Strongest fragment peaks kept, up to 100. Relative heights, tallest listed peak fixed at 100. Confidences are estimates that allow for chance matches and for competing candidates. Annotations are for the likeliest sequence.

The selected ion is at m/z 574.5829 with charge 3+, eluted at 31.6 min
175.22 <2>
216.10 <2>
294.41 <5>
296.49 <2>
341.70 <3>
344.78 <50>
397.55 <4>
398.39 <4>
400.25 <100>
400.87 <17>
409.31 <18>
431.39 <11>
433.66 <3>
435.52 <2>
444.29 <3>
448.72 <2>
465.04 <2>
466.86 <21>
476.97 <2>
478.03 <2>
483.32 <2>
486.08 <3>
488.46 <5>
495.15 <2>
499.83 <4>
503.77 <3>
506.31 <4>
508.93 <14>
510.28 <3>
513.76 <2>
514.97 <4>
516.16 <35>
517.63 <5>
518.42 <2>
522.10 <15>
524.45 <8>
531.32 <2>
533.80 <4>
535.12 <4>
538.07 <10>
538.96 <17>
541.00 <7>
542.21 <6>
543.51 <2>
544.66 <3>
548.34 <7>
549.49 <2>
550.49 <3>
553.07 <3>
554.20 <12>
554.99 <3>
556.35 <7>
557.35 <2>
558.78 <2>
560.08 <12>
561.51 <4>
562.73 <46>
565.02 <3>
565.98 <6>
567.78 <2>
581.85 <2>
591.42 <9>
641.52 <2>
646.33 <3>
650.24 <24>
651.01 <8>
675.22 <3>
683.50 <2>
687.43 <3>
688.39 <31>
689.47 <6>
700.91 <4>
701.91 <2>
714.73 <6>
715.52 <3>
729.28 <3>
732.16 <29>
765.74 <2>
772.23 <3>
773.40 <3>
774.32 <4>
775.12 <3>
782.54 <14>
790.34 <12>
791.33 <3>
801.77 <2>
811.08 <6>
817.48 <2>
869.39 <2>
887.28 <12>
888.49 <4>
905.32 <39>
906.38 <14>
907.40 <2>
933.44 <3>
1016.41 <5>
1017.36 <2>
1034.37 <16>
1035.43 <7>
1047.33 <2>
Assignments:
431.39,y3 +HLR[+6.0201]
591.42,y4 +C[+57.0215]
688.39,y5 +P
344.78,y5++
817.48,y6 +E
409.31,y6++
466.86,y7++ +D
524.45,y8++ +D
581.85,y9++ +D
650.24,y10++ +H
732.16,y11++ +Y
782.54,y12++ +T
522.10,y12+++
675.22,b6
790.34,b7 +D
905.32,b8 +D
1034.37,b9 +E
887.28,b8-H2O
1016.41,b9-H2O
689.47,y5 isotope
791.33,b7 isotope
906.38,b8 isotope
1017.36,b9-H2O isotope
1035.43,b9 isotope
Candidate sequences:
#1 TGTYHDDDEPC[+57.0215]HLR[+6.0201] [secure]
PTMs: carbamidomethylation on C11 and a heavy SILAC label on R14
Molecular formula: C64[13C]6H102N22O27S
Calculated monoisotopic mass: 1720.7207 Da
Error: +3.6 ppm
Bonds covered: 10 of 13
Residues the ladder does not order: T1-G2, H12-R14

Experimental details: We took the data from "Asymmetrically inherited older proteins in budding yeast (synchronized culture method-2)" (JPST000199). Biological source: Saccharomyces cerevisiae. For digestion, trypsin was used. The peptides were measured on LTQ Orbitrap. Fragment masses are of low resolution, good to about 0.5 m/z.